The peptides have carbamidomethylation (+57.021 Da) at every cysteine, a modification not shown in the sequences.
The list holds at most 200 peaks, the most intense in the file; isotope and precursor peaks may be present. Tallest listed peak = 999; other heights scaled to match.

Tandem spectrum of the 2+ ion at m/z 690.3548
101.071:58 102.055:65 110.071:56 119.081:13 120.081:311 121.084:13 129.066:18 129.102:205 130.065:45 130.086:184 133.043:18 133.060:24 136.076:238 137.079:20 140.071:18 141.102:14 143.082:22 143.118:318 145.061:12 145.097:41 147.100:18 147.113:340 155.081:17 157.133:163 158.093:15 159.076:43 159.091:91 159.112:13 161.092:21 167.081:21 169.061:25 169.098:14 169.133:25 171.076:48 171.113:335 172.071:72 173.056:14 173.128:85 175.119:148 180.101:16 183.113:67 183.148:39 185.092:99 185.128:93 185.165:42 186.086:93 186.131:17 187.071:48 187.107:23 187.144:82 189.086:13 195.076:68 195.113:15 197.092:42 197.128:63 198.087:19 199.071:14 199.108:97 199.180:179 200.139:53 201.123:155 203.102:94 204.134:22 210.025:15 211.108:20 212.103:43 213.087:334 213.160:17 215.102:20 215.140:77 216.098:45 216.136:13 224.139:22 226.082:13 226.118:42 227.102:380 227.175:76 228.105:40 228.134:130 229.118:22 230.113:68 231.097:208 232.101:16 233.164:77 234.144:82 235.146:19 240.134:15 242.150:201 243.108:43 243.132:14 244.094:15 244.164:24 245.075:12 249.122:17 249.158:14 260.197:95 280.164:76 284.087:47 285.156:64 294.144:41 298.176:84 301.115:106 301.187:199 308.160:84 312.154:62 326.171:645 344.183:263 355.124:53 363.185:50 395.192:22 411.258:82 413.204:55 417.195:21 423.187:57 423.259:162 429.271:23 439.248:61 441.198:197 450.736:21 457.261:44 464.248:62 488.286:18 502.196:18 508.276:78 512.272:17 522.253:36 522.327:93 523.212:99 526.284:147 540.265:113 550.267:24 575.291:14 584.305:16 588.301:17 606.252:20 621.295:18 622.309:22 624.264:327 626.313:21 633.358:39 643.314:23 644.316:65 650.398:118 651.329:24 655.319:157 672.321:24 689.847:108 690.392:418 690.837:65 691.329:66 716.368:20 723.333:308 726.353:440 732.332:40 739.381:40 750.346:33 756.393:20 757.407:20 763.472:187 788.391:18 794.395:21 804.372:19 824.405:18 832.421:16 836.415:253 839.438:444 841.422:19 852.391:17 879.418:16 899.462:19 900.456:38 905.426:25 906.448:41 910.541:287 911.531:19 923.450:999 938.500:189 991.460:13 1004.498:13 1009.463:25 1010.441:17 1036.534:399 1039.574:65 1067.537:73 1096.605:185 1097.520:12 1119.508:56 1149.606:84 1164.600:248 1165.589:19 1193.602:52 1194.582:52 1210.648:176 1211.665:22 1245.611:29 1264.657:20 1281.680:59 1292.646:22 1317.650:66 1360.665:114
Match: ETLISLVTCESK, 0.99
Mods: only the fixed ones | Molecular formula: C58H102N14O22S | Monoisotopic mass: 1378.7014 Da | Precursor mass error: -4.6 ppm | Matched intensity: 31% | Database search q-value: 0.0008 | Precursor neutral mass: 1378.695 Da | Residues the ladder does not order: E1-T2
Assignments:
147.11: y1
234.14: y2
363.19: y3
523.21: y4
624.26: y5
723.33: y6
836.42: y7
923.45: y8
1036.53: y9
1149.61: y10
231.10: b2
344.18: b3
457.26: b4
129.10: y1-H2O
130.09: y1-NH3
216.14: y2-H2O
606.25: y5-H2O
213.09: b2-H2O
326.17: b3-H2O
526.28: b5-H2O
102.06: a1
203.10: a2
429.27: a4
133.04: immonium C(cam)
232.10: b2 M+1
235.15: y2 M+1

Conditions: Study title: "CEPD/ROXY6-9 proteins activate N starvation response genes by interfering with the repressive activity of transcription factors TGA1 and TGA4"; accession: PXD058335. Derived from Arabidopsis thaliana. Conditions of this sample: strain: Col-0; material: root; treatment: biotin 150 µM, 1 h; extract: streptavidin pull-down of biotinylated proteins. The peptides come from proteins digested with trypsin. Which instrument? Q Exactive HF. Fragments with a clear isotope pattern were recalculated as singly charged ions.